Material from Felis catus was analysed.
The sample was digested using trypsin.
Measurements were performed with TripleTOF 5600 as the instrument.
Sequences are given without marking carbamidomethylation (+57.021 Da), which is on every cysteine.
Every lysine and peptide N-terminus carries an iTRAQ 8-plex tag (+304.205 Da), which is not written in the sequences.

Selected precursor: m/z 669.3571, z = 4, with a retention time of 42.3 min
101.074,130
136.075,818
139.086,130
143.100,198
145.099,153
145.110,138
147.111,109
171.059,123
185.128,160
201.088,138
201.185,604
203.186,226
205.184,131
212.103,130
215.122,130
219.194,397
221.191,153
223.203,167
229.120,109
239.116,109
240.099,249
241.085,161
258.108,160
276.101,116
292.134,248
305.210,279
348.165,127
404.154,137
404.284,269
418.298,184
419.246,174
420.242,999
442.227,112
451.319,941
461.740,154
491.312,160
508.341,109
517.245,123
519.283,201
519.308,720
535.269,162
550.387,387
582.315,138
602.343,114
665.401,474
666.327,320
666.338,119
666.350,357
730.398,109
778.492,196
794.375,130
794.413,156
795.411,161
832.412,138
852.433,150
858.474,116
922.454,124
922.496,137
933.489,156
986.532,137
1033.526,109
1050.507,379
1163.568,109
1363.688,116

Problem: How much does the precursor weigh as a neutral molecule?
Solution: Take the m/z, subtract 1.00728, multiply what remains by 4, and you get 2673.399 Da.

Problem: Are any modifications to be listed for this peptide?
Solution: Yes. Reportable: oxidation on M3.

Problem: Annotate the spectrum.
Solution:
y1 +K: 451.319
y2 +V: 550.387
y3 +D: 665.401
y4 +L: 778.492
b1 +D: 420.242
b2 +V: 519.308
b3 +M[+15.9949]: 666.338
b4 +Q: 794.413
b5 +Q: 922.454
b6 +Q: 1050.507
b9 +LAE: 1363.688
b3-CH4SO: 602.343
a2: 491.312
internal-QLAE: 442.227
imm Y: 136.075
cleaved tag: 305.210

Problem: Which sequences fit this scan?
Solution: DVM[+15.9949]QQQLAEYQELLDVK - 0.99